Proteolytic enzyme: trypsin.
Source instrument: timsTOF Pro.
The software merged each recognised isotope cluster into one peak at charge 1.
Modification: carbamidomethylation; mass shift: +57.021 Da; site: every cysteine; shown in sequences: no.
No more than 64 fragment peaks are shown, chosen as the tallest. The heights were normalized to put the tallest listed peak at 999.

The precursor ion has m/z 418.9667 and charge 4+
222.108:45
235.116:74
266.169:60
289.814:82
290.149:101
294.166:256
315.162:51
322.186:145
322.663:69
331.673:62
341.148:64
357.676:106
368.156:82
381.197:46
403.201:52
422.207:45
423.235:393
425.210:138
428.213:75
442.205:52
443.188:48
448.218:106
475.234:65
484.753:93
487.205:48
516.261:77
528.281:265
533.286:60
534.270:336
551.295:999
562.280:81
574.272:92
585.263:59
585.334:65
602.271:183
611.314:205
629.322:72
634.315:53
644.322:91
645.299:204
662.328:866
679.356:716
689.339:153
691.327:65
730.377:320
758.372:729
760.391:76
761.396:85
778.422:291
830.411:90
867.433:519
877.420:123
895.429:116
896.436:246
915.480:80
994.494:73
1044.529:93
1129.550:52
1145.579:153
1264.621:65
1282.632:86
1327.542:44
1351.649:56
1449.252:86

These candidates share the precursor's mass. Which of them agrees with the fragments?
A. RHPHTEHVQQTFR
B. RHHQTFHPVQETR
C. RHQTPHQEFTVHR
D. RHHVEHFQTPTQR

Answer: A
The b and y ion matches total 19 for A, 1 for B, 1 for C and 3 for D.

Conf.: confident, 99%
Fragment ions:
- 322.186: y2+
- 423.235: y3+
- 551.295: y4+
- 679.356: y5+
- 778.422: y6+
- 915.480: y7+
- 1044.529: y8+
- 1145.579: y9+
- 1282.632: y10+
- 428.213: y10+++
- 294.166: b2+
- 528.281: b4+
- 629.322: b5+
- 315.162: b5++
- 758.372: b6+
- 895.429: b7+
- 448.218: b7++
- 994.494: b8+
- 1351.649: b11+
- 533.286: y4-H2O+
- 534.270: y4-NH3+
- 662.328: y5-NH3+
- 331.673: y5-NH3++
- 761.396: y6-NH3+
- 381.197: y6-NH3++
- 1264.621: y10-H2O+
- 611.314: b5-H2O+
- 877.420: b7-H2O+
- 266.169: a2+
- 730.377: a6+
- 867.433: a7+
- 368.156: HTE internal
- 602.271: PHTEH internal